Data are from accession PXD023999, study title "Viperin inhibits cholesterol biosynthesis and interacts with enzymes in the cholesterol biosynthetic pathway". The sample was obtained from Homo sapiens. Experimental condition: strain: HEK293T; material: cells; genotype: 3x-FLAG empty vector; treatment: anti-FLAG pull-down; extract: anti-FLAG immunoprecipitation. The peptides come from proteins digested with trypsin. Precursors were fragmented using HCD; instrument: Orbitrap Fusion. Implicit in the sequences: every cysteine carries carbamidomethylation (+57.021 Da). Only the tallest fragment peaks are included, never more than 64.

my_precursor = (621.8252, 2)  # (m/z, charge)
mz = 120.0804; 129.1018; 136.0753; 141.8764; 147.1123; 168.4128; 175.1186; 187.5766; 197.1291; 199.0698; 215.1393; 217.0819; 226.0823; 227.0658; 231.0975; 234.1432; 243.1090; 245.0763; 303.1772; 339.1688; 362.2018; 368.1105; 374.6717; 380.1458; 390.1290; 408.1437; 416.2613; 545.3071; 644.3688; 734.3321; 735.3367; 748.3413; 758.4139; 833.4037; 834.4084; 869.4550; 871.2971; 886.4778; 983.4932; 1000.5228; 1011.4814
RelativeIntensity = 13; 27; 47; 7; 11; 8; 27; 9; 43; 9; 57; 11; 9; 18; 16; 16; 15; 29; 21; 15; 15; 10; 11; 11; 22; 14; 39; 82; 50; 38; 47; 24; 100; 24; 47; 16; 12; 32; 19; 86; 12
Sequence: EINQNVEIQR (secure, 99%)
Modified residues: none
Chemical formula: C51H87N17O19
Theoretical neutral mass: 1241.6364 Da
Precursor mass error: -0.5 ppm
Intensity explained: 50%
Bond coverage: 8 of 9
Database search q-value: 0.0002
Protein: Protein bicaudal D homolog 2 (BICD2, Q8TD16)
Residues: 151-160
Measured neutral mass: 1241.636 Da
Stretches of unproven order: E1-I2
Matched peaks: {"175.1186": "y1", "215.1393": "a2", "243.1090": "internal-NQ", "303.1772": "y2", "339.1688": "b3-H2O", "416.2613": "y3", "545.3071": "y4", "644.3688": "y5", "758.4139": "y6", "869.4550": "y7-NH3", "886.4778": "y7", "983.4932": "y8-NH3", "1000.5228": "y8"}